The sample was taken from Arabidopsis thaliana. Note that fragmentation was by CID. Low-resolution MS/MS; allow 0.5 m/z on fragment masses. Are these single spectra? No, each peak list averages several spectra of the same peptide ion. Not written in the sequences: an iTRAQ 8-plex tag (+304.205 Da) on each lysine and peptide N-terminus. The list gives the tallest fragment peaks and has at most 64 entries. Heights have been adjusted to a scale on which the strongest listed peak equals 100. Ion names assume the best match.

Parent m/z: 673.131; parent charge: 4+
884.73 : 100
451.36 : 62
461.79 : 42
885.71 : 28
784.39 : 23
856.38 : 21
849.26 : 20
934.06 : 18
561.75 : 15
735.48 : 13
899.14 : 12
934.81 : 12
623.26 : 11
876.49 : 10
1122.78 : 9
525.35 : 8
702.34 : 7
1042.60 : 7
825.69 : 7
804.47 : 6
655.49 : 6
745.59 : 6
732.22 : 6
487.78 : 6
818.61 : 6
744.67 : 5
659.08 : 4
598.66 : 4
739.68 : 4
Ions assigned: 451.36 [y1 +K], 825.69 [y4 +FQV], 784.39 [y11²⁺], 849.26 [y12²⁺ +E], 884.73 [y13²⁺ +A], 934.06 [y14²⁺ +V], 525.35 [b2 +GY], 461.79 [b6²⁺], 1122.78 [b8 +AE]
Top candidate: GYLGQVAELQSTLEAFQVK
Chance of being right: 90%
Matched intensity: 60%
Order taken from the database: G1-Y2, L3-Q5, L9-A15, F16-V18